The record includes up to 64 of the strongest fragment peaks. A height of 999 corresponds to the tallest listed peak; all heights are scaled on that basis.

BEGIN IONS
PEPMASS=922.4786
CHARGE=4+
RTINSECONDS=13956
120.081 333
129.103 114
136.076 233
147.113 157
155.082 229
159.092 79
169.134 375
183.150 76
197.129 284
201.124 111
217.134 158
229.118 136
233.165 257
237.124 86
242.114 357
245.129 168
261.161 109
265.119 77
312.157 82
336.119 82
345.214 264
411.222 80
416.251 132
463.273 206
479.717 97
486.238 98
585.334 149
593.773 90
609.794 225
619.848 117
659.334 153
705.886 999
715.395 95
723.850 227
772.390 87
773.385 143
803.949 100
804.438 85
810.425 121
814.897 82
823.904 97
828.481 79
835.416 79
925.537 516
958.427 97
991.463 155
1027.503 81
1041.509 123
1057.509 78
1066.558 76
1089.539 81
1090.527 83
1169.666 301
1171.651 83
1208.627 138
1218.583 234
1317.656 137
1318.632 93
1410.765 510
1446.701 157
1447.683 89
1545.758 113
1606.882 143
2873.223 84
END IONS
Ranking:
1) FLPREEGPYEVEVTYDGVPVPGSPFPLEAVAPTK: 0.99
Elemental formula: C172H256N38O52
Precursor mass error: +8.1 ppm
Explained intensity: 83%
Bonds covered: 17 of 33
Protein match: Filamin-A (FLNA, P21333)
Location: 1033-1066
Species: Homo sapiens
Residues whose order the peaks leave open: F1-L2, P3-Y9, Y15-G17, P19-V20, P21-S23, P24-F25, E28-V30, P32-T33
Fragment assignments: 147.113 (y1); 345.214 (y3); 416.251 (y4); 715.395 (y7); 828.481 (y8); 925.537 (y9); 463.273 (y9^2+); 1169.666 (y11); 585.334 (y11^2+); 1410.765 (y14); 705.886 (y14^2+); 1606.882 (y16); 803.949 (y16^2+); 261.161 (b2); 1089.539 (b9); 1218.583 (b10); 609.794 (b10^2+); 1317.656 (b11); 659.334 (b11^2+); 1446.701 (b12); 723.850 (b12^2+); 1545.758 (b13); 773.385 (b13^2+); 823.904 (b14^2+); 991.463 (b17^2+); 129.103 (y1-H2O); 619.848 (y12-H2O^2+); 814.897 (b14-H2O^2+); 233.165 (a2); 155.082 (GP internal); 169.134 (VP-CO internal); 197.129 (VP internal); 201.124 (VT internal); 217.134 (PF-CO internal); 229.118 (EV internal); 237.124 (TY-CO internal); 242.114 (PGS internal); 245.129 (PF internal); 265.119 (TY internal); 336.119 (YDG internal); 411.222 (PLEA internal); 486.238 (PGSPF internal); 120.081 (F immonium); 136.076 (Y immonium)

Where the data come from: Source species: Homo sapiens. Recorded for this sample: material: cell line; strain: IGROV1CP. Protein digestion was performed with trypsin. Ion dissociation was performed by HCD.